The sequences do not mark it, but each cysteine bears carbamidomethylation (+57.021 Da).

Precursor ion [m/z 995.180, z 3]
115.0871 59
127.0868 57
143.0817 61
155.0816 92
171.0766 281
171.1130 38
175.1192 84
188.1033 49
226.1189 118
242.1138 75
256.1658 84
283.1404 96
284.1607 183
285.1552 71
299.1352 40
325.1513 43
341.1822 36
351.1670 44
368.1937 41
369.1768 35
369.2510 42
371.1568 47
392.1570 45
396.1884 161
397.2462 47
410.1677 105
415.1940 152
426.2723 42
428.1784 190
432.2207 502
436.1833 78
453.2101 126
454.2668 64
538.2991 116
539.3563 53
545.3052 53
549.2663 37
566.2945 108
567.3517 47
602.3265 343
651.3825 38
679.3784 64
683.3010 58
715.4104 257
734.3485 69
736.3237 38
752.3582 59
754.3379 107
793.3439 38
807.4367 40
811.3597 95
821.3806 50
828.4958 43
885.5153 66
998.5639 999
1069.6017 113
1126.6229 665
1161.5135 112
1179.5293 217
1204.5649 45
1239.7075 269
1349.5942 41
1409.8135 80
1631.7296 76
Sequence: GPSGEPGTAGPP[Oxidation]GTP[Oxidation]GPQGLLGAP[Oxidation]GILGLP[Oxidation]GSR - 65%
Measured neutral mass: 2982.518 Da
Assigned peaks: a(2) 127.09; int(P[Oxidation]G-CO) 143.08; b(2) 155.08; int(P[Oxidation]G) 171.08; int(GL) 171.11; y(1) 175.12; int(PQ) 226.12; b(3) 242.11; int(GPQ) 283.14; int(P[Oxidation]GI) 284.16; b(4) 299.14; int(GPP[Oxidation]G) 325.15; int(GLP[Oxidation]G) 341.18; int(PP[Oxidation]GT) 369.18; int(PSGE) 371.16; int(P[Oxidation]GPQ) 396.19; int(P[Oxidation]GIL) 397.25; b(5)-H2O 410.17; y(4)-NH3 415.19; b(5) 428.18; y(4) 432.22; int(P[Oxidation]GPQG) 453.21; int(P[Oxidation]GILG) 454.27; y(5) 545.31; int(P[Oxidation]GPQGL) 566.29; int(P[Oxidation]GILGL) 567.35; y(6) 602.33; b(8) 683.30; y(7) 715.41; b(9)-H2O 736.32; b(9) 754.34; b(10)-H2O 793.34; b(10) 811.36; y(8) 828.50; y(9) 885.52; y(10) 998.56; y(11) 1069.60; y(12) 1126.62; b(14)-H2O 1161.51; b(14) 1179.53; y(13) 1239.71; b(16) 1349.59; y(15) 1409.81; b(19) 1631.73

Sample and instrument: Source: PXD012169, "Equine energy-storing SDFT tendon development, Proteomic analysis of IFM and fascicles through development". The sample originates from Equus caballus. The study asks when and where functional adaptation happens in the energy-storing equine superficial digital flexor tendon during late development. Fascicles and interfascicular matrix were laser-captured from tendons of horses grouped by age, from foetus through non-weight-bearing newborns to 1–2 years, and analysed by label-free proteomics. Recorded for this sample: material: superficial digital flexor tendon fascicles. enzyme=trypsin. Data were collected on Q Exactive.